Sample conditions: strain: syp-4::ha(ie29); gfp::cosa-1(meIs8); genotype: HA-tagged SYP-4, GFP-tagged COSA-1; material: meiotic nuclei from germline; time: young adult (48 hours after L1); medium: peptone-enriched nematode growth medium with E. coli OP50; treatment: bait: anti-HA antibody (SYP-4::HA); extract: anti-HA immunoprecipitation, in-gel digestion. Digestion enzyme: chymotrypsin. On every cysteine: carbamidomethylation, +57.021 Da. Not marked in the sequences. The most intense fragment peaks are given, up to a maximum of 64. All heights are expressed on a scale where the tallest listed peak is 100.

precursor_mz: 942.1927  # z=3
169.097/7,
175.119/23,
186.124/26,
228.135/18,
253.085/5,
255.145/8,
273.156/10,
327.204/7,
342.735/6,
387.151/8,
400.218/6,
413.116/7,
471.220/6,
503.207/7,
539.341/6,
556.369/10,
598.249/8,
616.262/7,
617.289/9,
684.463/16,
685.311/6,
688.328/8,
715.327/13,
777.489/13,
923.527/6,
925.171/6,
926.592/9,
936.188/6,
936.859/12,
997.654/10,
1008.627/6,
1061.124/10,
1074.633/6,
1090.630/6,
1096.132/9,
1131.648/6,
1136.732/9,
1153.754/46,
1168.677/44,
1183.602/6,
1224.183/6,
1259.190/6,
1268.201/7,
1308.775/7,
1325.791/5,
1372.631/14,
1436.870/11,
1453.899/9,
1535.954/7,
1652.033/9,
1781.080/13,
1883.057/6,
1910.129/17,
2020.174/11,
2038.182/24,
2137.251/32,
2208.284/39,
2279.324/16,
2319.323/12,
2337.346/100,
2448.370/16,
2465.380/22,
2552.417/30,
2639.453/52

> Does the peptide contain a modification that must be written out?
Modifications to report: none.

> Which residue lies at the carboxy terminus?
Arginine [R].

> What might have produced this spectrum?
  GKSSEGAAVQEEVVKGDKVIEKPKRR (0.99)

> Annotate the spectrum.
b2-NH3 (169.097) | y1 (175.119) | b2 (186.124) | internal VQ (228.135) | b3-H2O (255.145) | b3 (273.156) | y5^2+ (342.735) | internal QEE (387.151) | internal VKGD (400.218) | b5-H2O (471.220) | y4-NH3 (539.341) | y4 (556.369) | b7 (617.289) | y5 (684.463) | b8 (688.328) | y7 (926.592) | prec-H2O^3+ (936.188) | y8-NH3 (1008.627) | y19-NH3^2+ (1096.132) | y20-NH3^2+ (1131.648) | y9-NH3 (1136.732) | y9 (1153.754) | y21^2+ (1168.677) | y22-H2O^2+ (1224.183) | y23-NH3^2+ (1268.201) | y11-NH3 (1308.775) | y11 (1325.791) | y12-NH3 (1436.870) | y12 (1453.899) | y14 (1652.033) | y15 (1781.080) | y16 (1910.129) | y17-H2O (2020.174) | y17 (2038.182) | y18 (2137.251) | y19 (2208.284) | y20 (2279.324) | y21-NH3 (2319.323) | y22-NH3 (2448.370) | y22 (2465.380) | y23 (2552.417) | y24 (2639.453)

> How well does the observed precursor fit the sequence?
Calc. m/z 942.1928, error -0.1 ppm.

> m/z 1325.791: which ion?
That's y11 at m/z 1325.791, in other words the last 11 residues (GDKVIEKPKRR), charge 1+.